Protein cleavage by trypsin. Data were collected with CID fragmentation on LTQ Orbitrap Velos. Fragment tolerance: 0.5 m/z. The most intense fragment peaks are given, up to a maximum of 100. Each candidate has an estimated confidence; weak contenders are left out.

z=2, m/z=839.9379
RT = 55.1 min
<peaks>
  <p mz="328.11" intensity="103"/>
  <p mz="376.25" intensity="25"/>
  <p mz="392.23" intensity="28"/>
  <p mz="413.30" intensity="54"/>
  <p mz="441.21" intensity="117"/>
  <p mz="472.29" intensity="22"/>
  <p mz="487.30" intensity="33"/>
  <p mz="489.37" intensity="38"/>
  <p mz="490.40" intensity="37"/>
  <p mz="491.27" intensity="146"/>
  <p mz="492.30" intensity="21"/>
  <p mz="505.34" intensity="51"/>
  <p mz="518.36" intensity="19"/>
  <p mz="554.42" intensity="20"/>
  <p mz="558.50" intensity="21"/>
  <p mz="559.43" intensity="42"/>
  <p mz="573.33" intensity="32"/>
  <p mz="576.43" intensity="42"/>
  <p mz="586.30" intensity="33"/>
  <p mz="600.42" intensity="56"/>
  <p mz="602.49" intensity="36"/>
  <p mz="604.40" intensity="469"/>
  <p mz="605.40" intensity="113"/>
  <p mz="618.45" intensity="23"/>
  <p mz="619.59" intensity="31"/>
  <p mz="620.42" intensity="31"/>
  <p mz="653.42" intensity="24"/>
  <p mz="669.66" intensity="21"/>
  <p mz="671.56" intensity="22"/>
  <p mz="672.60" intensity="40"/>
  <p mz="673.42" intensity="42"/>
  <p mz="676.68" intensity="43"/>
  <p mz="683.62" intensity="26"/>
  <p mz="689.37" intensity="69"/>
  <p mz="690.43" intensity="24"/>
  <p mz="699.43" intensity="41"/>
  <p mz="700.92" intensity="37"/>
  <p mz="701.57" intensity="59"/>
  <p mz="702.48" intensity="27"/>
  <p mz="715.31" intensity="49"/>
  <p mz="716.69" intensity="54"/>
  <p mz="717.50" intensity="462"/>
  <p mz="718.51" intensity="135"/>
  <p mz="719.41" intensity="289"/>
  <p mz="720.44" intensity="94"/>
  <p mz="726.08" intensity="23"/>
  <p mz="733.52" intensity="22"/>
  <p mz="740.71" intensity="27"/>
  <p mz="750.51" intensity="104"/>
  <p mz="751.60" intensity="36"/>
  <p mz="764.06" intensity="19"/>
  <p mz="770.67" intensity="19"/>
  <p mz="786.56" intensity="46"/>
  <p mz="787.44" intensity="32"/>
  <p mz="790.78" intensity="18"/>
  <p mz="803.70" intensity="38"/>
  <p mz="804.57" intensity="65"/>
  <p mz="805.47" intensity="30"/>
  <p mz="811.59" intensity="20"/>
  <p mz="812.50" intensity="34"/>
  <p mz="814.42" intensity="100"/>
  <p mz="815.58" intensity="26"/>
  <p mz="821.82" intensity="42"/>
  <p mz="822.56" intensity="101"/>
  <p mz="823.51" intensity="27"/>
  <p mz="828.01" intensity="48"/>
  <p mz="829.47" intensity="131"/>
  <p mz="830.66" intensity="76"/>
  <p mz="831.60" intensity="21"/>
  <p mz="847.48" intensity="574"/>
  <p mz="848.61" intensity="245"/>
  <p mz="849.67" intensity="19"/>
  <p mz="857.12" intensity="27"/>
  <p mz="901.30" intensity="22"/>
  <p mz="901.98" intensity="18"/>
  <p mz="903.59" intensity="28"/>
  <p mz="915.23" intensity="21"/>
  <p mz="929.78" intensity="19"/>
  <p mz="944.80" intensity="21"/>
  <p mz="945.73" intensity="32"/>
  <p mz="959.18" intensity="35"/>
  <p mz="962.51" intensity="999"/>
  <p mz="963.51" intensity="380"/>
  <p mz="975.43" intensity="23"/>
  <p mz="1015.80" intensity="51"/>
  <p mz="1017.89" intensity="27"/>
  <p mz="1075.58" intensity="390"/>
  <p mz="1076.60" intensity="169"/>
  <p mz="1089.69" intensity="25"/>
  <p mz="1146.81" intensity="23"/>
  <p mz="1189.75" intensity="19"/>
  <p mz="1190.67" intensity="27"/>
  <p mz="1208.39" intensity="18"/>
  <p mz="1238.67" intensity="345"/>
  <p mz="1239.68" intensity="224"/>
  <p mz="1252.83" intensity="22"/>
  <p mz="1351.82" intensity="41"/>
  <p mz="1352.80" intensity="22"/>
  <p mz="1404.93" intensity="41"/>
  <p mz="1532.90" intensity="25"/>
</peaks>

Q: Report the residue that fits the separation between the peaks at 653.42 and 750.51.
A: The spacing comes out at 97.09. That corresponds to proline (P), residue mass 97.05.

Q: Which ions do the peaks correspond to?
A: 376.25 (y4) | 653.42 (y6 +YN) | 750.51 (y7 +P) | 847.48 (y8 +P) | 962.51 (y9 +D) | 1075.58 (y10 +I) | 1238.67 (y11 +Y) | 1351.82 (y12 +I) | 328.11 (b3 +IDV) | 441.21 (b4 +I) | 604.40 (b5 +Y) | 717.50 (b6 +I) | 1189.75 (b10) | 1532.90 (b14) | 472.29 (y5-H2O) | 829.47 (y8-H2O) | 586.30 (b5-H2O) | 699.43 (b6-H2O) | 814.42 (b7-H2O) | 413.30 (a4) | 576.43 (a5) | 689.37 (a6) | 605.40 (b5 13C) | 718.51 (b6 13C) | 751.60 (y7 13C) | 815.58 (b7-H2O 13C) | 830.66 (y8-H2O 13C) | 848.61 (y8 13C) | 963.51 (y9 13C) | 1076.60 (y10 13C) | 1239.68 (y11 13C) | 1352.80 (y12 13C)

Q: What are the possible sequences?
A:
  IDVIYIDPPYNTGAK (99%)

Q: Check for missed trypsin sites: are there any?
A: No, none.

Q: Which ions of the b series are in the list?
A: b3, b4, b5, b6, b10 and b14.